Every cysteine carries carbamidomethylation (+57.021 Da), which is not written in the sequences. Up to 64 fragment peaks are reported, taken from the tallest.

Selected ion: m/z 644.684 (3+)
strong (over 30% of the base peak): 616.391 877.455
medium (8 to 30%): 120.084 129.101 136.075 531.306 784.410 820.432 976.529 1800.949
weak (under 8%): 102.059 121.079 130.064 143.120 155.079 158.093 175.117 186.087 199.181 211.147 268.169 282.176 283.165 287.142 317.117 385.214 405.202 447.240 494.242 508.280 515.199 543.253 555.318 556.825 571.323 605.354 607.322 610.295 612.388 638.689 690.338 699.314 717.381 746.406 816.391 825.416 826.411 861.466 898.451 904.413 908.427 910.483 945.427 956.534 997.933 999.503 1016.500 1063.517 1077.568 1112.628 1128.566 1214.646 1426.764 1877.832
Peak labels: 136.08 -> immonium Y | 158.09 -> y1-NH3 | 175.12 -> y1 | 211.15 -> b2 | 282.18 -> b3 | 556.83 -> b11^2 | 610.30 -> y5 | 638.69 -> precursor-H2O^3 | 820.43 -> y7 | 861.47 -> y16^2 | 877.46 -> y8 | 956.53 -> b9 | 976.53 -> y9 | 1077.57 -> y10 | 1112.63 -> b11 | 1214.65 -> y11 | 1426.76 -> y13 | 1800.95 -> y17-H2O
Top hit: LPASHVIHTVGPIYNASR
Match probability: 0.99
Modified residues: none; Elemental formula: C87H138N26O24; Calculated mass: 1931.0377 Da; Explained intensity: 32%; Cleavages seen: 10 of 17; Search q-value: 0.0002; Measured neutral mass: 1931.030 Da; Order not fixed by the main ion series: L1-P2, S4-H5, V6-I7, P12-I13, Y14-S17

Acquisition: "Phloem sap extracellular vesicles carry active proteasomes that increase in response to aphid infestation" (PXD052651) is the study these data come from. The sample analysed here came from Cucumis melo var. momordica. Sample conditions: material: phloem sap extracellular vesicles. Proteins were digested with trypsin. The mass spectrometer used for acquisition was TripleTOF 5600.